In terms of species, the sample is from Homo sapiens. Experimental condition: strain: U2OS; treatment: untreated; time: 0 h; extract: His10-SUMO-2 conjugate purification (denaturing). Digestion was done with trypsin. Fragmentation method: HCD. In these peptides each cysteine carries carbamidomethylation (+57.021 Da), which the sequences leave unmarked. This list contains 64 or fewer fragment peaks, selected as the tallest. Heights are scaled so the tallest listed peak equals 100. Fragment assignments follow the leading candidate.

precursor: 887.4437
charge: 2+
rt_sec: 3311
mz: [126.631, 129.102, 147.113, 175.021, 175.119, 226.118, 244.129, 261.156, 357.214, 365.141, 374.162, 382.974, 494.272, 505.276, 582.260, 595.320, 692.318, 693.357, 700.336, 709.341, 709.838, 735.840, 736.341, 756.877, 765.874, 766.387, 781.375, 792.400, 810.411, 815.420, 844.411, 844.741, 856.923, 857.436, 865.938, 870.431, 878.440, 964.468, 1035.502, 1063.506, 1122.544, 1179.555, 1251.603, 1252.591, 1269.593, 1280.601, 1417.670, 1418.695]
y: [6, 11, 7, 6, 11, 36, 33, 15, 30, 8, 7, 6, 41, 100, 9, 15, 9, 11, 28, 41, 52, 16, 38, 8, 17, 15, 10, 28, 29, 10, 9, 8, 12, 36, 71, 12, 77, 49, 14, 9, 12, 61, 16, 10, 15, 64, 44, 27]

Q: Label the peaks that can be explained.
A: 505.28 -> y4, 878.44 -> prec-H2O^2, 1280.60 -> y13, 1179.56 -> y12, 709.84 -> y14^2 M+1, 964.47 -> y9, 1417.67 -> y14, 494.27 -> b4, 709.34 -> y14^2, 226.12 -> b2-H2O, 244.13 -> b2, 357.21 -> b3, 810.41 -> b8, 792.40 -> b8-H2O, 700.34 -> y14-H2O^2, 765.87 -> y15^2, 1251.60 -> b13-H2O, 261.16 -> y2, 595.32 -> b5, 1035.50 -> y10, 1122.54 -> y11, 129.10 -> y1-H2O, 693.36 -> y6, 815.42 -> y16^2, 756.88 -> y15-H2O^2, 147.11 -> y1

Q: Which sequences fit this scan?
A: [+43.0058]-TVLHTGSAPSSSTPFNK (confident, 99%)

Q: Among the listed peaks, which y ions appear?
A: y1, y2, y4, y6, y9, y10, y11, y12, y13, y14, y15 and y16.

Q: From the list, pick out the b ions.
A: b2, b3, b4, b5 and b8.

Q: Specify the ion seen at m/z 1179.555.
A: At m/z 1179.555: y12, corresponding to the last 12 residues (GSAPSSSTPFNK), charge 1+.

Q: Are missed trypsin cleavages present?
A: No site was missed.